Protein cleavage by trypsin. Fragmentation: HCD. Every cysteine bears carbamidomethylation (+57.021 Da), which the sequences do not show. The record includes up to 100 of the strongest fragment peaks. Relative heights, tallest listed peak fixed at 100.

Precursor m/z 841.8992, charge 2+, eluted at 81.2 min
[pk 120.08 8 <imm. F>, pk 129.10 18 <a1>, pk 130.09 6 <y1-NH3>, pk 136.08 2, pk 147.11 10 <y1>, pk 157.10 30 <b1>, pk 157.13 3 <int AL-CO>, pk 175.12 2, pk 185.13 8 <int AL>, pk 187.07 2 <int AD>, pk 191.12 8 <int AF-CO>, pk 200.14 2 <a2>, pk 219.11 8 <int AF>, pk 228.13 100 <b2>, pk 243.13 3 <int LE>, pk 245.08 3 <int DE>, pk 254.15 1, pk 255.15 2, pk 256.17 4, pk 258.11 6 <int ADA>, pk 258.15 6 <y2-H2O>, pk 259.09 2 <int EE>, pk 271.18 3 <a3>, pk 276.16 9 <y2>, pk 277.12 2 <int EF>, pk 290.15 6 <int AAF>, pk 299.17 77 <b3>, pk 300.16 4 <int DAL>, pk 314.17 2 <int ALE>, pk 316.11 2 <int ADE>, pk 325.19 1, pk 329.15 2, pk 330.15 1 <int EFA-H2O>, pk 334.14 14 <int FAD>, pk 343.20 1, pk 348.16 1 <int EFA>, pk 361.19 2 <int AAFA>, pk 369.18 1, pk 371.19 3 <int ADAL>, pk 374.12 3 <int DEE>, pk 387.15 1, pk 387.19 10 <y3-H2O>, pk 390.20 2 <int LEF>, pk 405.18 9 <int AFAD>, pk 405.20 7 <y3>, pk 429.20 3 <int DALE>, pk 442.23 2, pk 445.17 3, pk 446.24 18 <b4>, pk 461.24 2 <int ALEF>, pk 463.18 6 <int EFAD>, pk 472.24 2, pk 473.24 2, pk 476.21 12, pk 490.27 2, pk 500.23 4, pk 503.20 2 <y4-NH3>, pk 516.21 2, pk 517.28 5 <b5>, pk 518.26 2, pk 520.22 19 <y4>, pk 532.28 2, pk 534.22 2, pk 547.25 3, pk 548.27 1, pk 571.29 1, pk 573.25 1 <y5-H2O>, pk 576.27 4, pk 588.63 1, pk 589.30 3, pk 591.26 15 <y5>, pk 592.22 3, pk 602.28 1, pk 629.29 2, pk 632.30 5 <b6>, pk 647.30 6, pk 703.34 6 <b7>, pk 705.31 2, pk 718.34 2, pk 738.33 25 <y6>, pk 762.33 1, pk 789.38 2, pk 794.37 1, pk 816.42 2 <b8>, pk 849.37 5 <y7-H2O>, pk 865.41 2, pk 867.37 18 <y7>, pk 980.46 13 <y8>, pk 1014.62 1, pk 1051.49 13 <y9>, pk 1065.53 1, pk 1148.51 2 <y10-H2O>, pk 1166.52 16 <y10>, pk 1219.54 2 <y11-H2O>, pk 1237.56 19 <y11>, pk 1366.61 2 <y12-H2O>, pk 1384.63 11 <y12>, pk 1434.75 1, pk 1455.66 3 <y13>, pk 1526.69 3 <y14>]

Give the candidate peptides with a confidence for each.
1. (carb)-LAAFADALEFADEEK | 99%

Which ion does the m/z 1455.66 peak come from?
Ion y13 is the peak at m/z 1455.66: the last 13 residues (AFADALEFADEEK), charge 1+.

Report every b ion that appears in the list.
b1, b2, b3, b4, b5, b6, b7 and b8.